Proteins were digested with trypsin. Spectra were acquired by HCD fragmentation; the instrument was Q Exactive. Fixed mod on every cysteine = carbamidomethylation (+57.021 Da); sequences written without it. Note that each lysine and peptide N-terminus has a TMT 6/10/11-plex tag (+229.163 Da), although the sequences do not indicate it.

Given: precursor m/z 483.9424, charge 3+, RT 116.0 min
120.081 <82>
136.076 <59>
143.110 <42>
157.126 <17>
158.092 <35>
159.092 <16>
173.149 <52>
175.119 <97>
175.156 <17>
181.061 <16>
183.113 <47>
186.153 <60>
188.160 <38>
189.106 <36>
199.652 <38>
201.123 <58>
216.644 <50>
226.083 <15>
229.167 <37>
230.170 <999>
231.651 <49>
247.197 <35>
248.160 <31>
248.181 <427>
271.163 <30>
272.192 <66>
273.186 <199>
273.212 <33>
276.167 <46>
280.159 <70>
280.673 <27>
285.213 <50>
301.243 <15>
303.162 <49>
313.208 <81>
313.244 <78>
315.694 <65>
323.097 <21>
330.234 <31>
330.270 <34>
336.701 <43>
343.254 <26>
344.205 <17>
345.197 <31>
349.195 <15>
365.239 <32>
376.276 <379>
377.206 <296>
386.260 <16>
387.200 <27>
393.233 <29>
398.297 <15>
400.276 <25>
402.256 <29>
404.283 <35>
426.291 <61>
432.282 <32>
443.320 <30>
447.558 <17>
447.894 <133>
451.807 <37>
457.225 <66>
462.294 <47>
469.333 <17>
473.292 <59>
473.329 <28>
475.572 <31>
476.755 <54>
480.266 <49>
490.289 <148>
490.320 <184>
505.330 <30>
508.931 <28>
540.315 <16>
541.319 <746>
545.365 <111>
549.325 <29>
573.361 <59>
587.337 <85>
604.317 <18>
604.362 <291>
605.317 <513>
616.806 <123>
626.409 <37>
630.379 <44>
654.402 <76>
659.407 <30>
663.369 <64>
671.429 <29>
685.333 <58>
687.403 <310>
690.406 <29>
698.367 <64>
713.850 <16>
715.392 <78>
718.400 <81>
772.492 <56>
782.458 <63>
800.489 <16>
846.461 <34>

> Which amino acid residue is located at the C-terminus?
Lysine [K].

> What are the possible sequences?
M(+15.99)LDLQNNK [99%]

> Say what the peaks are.
230.17 -> tag ion, 376.28 -> y1, 377.21 -> b1, 426.29 -> b2-CH4SO, 462.29 -> a2, 473.29 -> y2-NH3, 490.29 -> b2, 490.32 -> y2, 541.32 -> b3-CH4SO, 587.34 -> y3-NH3, 604.36 -> y3, 605.32 -> b3, 654.40 -> b4-CH4SO, 690.41 -> a4, 715.39 -> y4-NH3, 718.40 -> b4, 782.46 -> b5-CH4SO, 846.46 -> b5

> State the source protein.
Asporin (ASPN, Q9BXN1), residues 106 to 113.

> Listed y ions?
y1, y2 and y3.

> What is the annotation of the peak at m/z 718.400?
At m/z 718.400: b4, corresponding to the first 4 residues (MLDL), charge 1+.

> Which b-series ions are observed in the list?
b1, b2, b3, b4 and b5.